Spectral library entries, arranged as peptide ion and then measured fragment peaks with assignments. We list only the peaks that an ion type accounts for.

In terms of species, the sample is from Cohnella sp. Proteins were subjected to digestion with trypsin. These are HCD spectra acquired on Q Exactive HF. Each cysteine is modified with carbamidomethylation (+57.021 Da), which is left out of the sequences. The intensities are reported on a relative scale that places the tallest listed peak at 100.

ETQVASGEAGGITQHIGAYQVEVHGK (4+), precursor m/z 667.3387
101.07	59	Q immonium
102.06	25	a1
110.07	22	H immonium
129.07	14	int AG
129.10	30	y1-H2O
136.08	52	Y immonium
143.12	20	int VA-CO
145.06	16	int SG
147.11	22	y1
159.08	22	int AS
171.11	27	int VA
187.07	35	int GE
203.10	16	a2
204.14	14	y2
213.09	27	b2-H2O
215.14	22	int IT
231.10	21	b2
274.10	28	int SGE
341.15	87	b3-H2O
341.19	18	y3
345.14	23	int ASGE
359.16	28	b3
440.21	36	b4-H2O
458.23	13	b4
480.26	14	int ITQH
511.26	21	b5-H2O
569.30	22	y5
669.36	18	y12²⁺
779.41	15	y7-NH3
783.91	38	y14²⁺
796.43	16	y7
840.44	13	y15²⁺
868.96	27	y16²⁺
897.47	100	y17²⁺
932.98	63	y18²⁺
1026.03	23	y20²⁺
1069.54	17	y21²⁺
1087.56	34	y10
Probability: 99%

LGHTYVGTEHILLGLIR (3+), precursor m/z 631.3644
102.06	9	E immonium
110.07	100	H immonium
136.08	18	Y immonium
171.11	6	b2
175.12	25	y1
195.09	9	int GH
239.11	11	int HT
288.21	7	y2
308.17	23	b3
458.31	26	y4
467.82	14	y8²⁺
539.26	13	b10-H2O²⁺
548.27	29	b10²⁺
571.39	26	y5
574.66	16	y15³⁺
595.80	6	b11-H2O²⁺
604.81	12	b11²⁺
611.37	8	y11²⁺
625.36	13	precursor-H2O³⁺
625.70	21	precursor-H2O³⁺+i
660.91	9	y12²⁺
684.48	60	y6
742.44	13	y13²⁺
792.96	21	y14²⁺
797.56	27	y7
940.46	8	b9-H2O
958.46	12	b9
Probability: 99%

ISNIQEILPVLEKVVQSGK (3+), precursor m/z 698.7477
101.07	16	Q immonium
102.06	14	E immonium
129.10	24	y1-H2O
147.11	24	y1
173.13	22	a2
201.12	34	b2
297.16	17	b3-H2O
315.17	63	b3
371.19	31	int IQE
400.26	21	a4
428.25	18	b4
484.28	18	int IQEI
592.36	69	y11²⁺
648.90	44	y12²⁺
705.44	32	y13²⁺
769.96	50	y14²⁺
825.49	73	y15-NH3²⁺
833.99	48	y15²⁺
834.48	67	y15²⁺+i
874.52	17	y8
947.54	17	y17²⁺
987.58	19	y9
991.08	30	y18²⁺
1183.71	100	y11
Probability: 99%

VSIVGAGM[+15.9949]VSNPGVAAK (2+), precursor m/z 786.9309
129.10	42	y1-H2O
130.09	17	y1-NH3
147.11	47	y1
169.10	14	b2-H2O
171.11	15	int VA
187.11	22	b2
201.12	15	y2-NH3
218.15	26	y2
282.18	100	b3-H2O
289.19	29	y3
300.19	60	b3
371.26	13	a4
399.26	13	b4
542.33	66	y6
637.33	35	y14²⁺
743.41	56	y8
842.47	35	y9
982.53	29	y11-CH4SO
989.51	20	y10
1031.51	12	b11
1046.53	67	y11
1110.60	38	y13-CH4SO
1117.57	23	y12
1174.59	95	y13
1273.65	38	y14
Probability: 99%

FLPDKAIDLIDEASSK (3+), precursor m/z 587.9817
120.08	87	F immonium
129.10	26	y1-H2O
130.09	11	y1-NH3
147.11	25	y1
233.17	100	a2
234.14	6	y2
261.16	27	b2
321.18	6	y3
341.18	13	int PDK
392.22	8	y4
412.22	17	int PDKA
501.26	5	y14³⁺
521.26	12	y5
525.30	10	int PDKAI
636.28	33	y6
640.33	9	int PDKAID
742.39	5	y14-H2O²⁺
742.89	7	y14-NH3²⁺
749.37	15	y7
751.39	55	y14²⁺
862.46	11	y8
977.48	16	y9
1090.56	14	y10
1161.60	14	y11
Probability: 99%

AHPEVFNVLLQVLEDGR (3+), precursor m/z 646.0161
120.08	74	F immonium
232.14	46	y2
242.15	24	int LQ
347.17	24	y3
447.72	25	b8²⁺
476.21	37	y4
504.27	30	b9²⁺
589.29	100	y5
688.37	57	y6
795.37	64	b7
816.43	70	y7
894.45	83	b8
929.51	69	y8
1007.53	52	b9
Probability: 99%